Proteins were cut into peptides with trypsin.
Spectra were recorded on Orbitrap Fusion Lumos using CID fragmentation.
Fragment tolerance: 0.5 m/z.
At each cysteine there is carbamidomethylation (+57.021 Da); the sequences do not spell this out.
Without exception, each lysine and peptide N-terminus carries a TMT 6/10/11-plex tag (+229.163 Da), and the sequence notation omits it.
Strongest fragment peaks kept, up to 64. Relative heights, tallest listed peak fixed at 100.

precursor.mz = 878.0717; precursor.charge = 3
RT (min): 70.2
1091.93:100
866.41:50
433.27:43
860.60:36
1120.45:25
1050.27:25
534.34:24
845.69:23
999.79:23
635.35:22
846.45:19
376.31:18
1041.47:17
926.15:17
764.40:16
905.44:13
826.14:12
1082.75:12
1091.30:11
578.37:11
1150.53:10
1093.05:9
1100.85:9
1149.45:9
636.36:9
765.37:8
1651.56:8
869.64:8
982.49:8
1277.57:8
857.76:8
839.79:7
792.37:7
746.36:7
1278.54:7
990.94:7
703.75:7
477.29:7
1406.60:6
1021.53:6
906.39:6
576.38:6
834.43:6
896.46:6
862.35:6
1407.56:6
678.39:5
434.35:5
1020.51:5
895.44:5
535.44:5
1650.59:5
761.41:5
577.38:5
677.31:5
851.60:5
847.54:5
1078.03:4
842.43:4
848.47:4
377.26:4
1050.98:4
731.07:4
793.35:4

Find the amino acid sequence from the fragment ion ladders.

The precursor's neutral mass is 2631.193 Da, given m/z 878.0717 and charge 3+.

y ladder, starting at 19.018 for water plus a proton, read from the C-terminus:
y1 376.31: +357.29 = K(+229.16)
y2 433.27: +56.96 = G
y3 534.34: +101.07 = T
y4 635.35: +101.01 = T
y5 764.40: +129.05 = E
y6 895.44: +131.04 = M
y7 982.49: +87.05 = S
The whole peptide (MH+) lies 1649.71 above the last y ion, matching residues left unassigned

Reading from the N-terminal end, the b series starts at a proton (1.007):
b? 576.38: +575.37 = a gap consistent with C(+57.02) + W, after taking off the terminal +229.16
b? 677.31: +100.93 = T
b? 792.37: +115.06 = D
b? 905.44: +113.07 = L/I
b? 1020.51: +115.07 = D
b? 1149.45: +128.94 = E
b? 1277.57: +128.12 = Q
b? 1406.60: +129.03 = E
b? 1650.59: +243.99 = a gap consistent with D + E, or F + P, or L/I + M, or M(+15.99) + P

Together the steps give [575.37]TDLDEQE[243.99]SMETTGK, with each open stretch written as its mass. L is written for L/I.

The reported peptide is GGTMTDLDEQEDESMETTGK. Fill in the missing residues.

575.37 = [TMT6plex]-GGTM (calculated 575.294)
243.99 = DE (calculated 244.070)
Calculated mass 2631.193 Da; observed 2631.193 Da.

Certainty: 0.99
Fragment ions: 1091.93 b18-H2O++; 433.27 y2; 860.60 b14-H2O++; 1120.45 b19-H2O++ or b19-NH3++; 1050.27 b17++; 534.34 y3; 999.79 b16++; 635.35 y4; 376.31 y1; 926.15 b15-H2O++; 764.40 y5; 905.44 b7; 826.14 b13++; 1100.85 b18++; 1149.45 b9; 636.36 y4 M+1; 765.37 y5 M+1; 869.64 b14++; 982.49 y7; 1277.57 b10; 792.37 b6; 746.36 y5-H2O; 1278.54 b10 M+1; 703.75 b11++; 1406.60 b11; 906.39 b7 M+1; 576.38 b4; 1407.56 b11 M+1; 678.39 y10++; 434.35 y2 M+1; 1020.51 b8; 895.44 y6; 535.44 y3 M+1; 1650.59 b13; 761.41 b12++; 677.31 b5; 377.26 y1 M+1; 793.35 b6 M+1